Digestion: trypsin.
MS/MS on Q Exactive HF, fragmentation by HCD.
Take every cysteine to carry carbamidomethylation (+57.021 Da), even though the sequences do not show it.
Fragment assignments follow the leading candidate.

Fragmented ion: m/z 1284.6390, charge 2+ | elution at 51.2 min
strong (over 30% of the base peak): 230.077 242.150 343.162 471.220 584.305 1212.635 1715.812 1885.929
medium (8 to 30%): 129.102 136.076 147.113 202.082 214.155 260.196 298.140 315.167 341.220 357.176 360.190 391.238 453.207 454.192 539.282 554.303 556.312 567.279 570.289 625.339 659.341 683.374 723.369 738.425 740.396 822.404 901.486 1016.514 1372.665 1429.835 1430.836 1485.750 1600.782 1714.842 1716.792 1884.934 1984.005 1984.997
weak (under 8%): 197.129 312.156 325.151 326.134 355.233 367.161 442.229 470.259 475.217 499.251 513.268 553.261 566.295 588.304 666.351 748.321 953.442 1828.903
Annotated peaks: 147.113 [y1]; 260.196 [y2]; 391.238 [y3]; 554.303 [y4]; 625.339 [y5]; 738.425 [y6]; 901.486 [y7]; 1016.514 [y8]; 1212.635 [y10]; 1372.665 [y11]; 1485.750 [y12]; 1600.782 [y13]; 1715.812 [y14]; 1828.903 [y15]; 230.077 [b2]; 343.162 [b3]; 471.220 [b4]; 584.305 [b5]; 683.374 [b6]; 740.396 [b7]; 129.102 [y1-H2O]; 325.151 [b3-H2O]; 326.134 [b3-NH3]; 453.207 [b4-H2O]; 454.192 [b4-NH3]; 566.295 [b5-H2O]; 567.279 [b5-NH3]; 666.351 [b6-NH3]; 723.369 [b7-NH3]; 202.082 [a2]; 315.167 [a3]; 556.312 [a5]; 197.129 [int PV]; 214.155 [int IQ-CO]; 242.150 [int IQ]; 312.156 [int PVD]; 341.220 [int QIV]; 355.233 [int IQI]; 357.176 [int DIQ]; 470.259 [int DIQI]; 475.217 [int PVDY]; 588.304 [int PVDYL]; 659.341 [int PVDYLA]; 136.076 [imm Y]
Shortlist:
  NDIQIVGIN(deam)DLCPVDYLAYMLK - confident
PTMs: deamidation on N9
Formula: C115H182N26O36S2
Calculated mass: 2567.2651 Da
Backbone bonds with an ion: 19 of 21
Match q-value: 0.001
Residues whose order the peaks leave open: N1-D2, P13-V14